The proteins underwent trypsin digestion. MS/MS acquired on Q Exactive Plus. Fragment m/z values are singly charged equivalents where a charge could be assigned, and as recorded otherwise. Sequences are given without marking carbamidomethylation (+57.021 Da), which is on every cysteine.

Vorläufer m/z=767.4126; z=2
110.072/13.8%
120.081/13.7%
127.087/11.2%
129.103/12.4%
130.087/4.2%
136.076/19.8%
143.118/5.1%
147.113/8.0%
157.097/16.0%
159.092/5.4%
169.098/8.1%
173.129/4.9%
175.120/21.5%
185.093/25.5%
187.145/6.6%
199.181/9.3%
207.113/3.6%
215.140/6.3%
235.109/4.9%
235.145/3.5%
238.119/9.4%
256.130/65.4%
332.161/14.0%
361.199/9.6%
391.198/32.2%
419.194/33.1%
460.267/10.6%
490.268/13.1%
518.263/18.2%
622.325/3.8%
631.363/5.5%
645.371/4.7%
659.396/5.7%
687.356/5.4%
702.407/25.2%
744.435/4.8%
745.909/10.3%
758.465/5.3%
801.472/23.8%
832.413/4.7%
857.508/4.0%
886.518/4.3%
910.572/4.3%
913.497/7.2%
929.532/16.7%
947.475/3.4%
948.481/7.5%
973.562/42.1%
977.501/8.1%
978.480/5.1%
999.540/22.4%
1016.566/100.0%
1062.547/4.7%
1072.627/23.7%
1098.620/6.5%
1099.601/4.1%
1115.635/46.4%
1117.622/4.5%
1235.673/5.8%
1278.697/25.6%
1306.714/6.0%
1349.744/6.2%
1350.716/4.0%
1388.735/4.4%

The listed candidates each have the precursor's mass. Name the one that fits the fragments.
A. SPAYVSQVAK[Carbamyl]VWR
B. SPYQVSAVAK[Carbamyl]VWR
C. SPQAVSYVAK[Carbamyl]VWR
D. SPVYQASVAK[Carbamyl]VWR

A fits best.

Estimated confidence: probable
Peak assignments:
| m/z | ion |
|---|---|
| 175.12 | y1 |
| 361.20 | y2 |
| 460.27 | y3 |
| 631.36 | y4 |
| 702.41 | y5 |
| 801.47 | y6 |
| 929.53 | y7 |
| 1016.57 | y8 |
| 1115.64 | y9 |
| 1278.70 | y10 |
| 1349.74 | y11 |
| 185.09 | b2 |
| 256.13 | b3 |
| 419.19 | b4 |
| 518.26 | b5 |
| 999.54 | y8-NH3 |
| 238.12 | b3-H2O |
| 157.10 | a2 |
| 391.20 | a4 |
| 490.27 | a5 |
| 169.10 | internal PA |
| 207.11 | internal AY-CO |
| 235.11 | internal AY |
| 332.16 | internal PAY |
| 136.08 | immonium Y |
| 159.09 | immonium W |